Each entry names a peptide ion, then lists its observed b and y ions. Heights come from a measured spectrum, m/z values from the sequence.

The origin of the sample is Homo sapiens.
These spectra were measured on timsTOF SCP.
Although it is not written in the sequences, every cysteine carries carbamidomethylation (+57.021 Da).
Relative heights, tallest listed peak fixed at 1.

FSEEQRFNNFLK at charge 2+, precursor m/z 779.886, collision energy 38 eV
    260.197   1.00 y(2)
    407.265   0.78 y(3)
    493.193   0.67 b(4)
    521.308   0.50 y(4)
    635.351   0.35 y(5)
    777.353   0.50 b(6)
    782.420   0.34 y(6)
    924.421   0.68 b(7)
    938.521   0.83 y(7)
    1038.464   0.46 b(8)
    1066.579   0.38 y(8)
    1152.507   0.32 b(9)
    1299.575   0.07 b(10)
    1412.659   0.26 b(11)

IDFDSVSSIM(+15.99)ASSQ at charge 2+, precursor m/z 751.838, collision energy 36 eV
    234.108   0.94 y(2)
    321.140   0.79 y(3)
    376.187   0.50 b(3)
    392.178   0.68 y(4)
    491.214   1.00 b(4)
    539.213   0.53 y(5)
    578.246   0.99 b(5)
    652.297   0.37 y(6)
    677.314   0.72 b(6)
    739.329   0.48 y(7)
    764.346   0.44 b(7)
    826.361   0.57 y(8)
    925.430   0.44 y(9)
    964.462   0.82 b(9)
    1012.462   0.64 y(10)
    1111.498   0.18 b(10)
    1127.489   0.34 y(11)
    1182.535   0.38 b(11)
    1274.557   0.08 y(12)

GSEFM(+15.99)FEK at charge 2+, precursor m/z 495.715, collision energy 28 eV
    421.172   0.28 b(4)
    423.224   0.67 y(3)
    570.259   1.00 y(4)
    717.328   0.72 y(5)
    846.370   0.43 y(6)

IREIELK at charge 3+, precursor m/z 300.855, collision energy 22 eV
    270.192   0.54 b(2)
    389.239   0.59 y(3)
    399.235   0.53 b(3)
    502.324   0.55 y(4)
    512.319   1.00 b(4)
    641.362   0.59 b(5)